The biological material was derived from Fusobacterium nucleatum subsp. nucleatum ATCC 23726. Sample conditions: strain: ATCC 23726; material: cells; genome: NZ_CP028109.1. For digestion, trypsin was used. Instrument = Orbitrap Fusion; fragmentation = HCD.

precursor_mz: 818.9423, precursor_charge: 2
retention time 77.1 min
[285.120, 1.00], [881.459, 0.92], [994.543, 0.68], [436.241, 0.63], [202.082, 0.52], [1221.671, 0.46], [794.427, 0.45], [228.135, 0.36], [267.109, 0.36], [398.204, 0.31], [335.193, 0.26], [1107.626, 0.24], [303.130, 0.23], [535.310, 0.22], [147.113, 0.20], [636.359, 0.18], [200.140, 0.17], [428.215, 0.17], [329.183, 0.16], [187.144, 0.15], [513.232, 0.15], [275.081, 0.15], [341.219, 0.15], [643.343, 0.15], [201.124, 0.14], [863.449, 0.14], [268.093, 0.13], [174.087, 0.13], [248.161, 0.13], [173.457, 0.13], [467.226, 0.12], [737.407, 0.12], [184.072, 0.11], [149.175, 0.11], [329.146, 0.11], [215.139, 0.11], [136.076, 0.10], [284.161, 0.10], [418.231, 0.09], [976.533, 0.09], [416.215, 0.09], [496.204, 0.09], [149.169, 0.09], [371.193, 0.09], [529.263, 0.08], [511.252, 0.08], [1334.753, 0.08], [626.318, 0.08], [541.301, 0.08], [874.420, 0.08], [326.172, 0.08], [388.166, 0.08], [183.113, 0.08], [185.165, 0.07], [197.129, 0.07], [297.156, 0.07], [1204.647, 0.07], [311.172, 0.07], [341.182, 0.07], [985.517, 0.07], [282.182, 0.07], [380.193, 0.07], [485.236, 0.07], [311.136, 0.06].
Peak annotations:
147.11,y1
174.09,a2
183.11,int. LS-H2O
184.07,b2-H2O
187.14,int. TI-CO
197.13,int. TI-H2O
200.14,int. IN-CO
201.12,int. LS
202.08,b2
215.14,int. TI
228.14,int. IN
248.16,y2
285.12,b3-H2O
303.13,b3
311.17,int. TIN-H2O
329.18,int. TIN
335.19,y3
341.22,int. INL
398.20,b4-H2O
416.22,b4
418.23,y4-H2O
436.24,y4
513.23,b5-NH3
535.31,y5
626.32,b6-NH3
636.36,y6
643.34,b6
737.41,y7
794.43,y8
863.45,y9-H2O
881.46,y9
976.53,y10-H2O
994.54,y10
1107.63,y11
1204.65,y12-NH3
1221.67,y12
1334.75,y13
Best hit: NSTINLLSGTTVTSTK
Posterior probability: 0.99
Mods: none
Formula: C68H121N19O27
Monoisotopic mass: 1635.8679 Da
Mass error: +1.3 ppm
Explained intensity: 77%
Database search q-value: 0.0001
Source protein: Autotransporter domain-containing protein (HMPREF0397_1624, D5REI9)
Protein positions: 1234-1249
Species: Fusobacterium nucleatum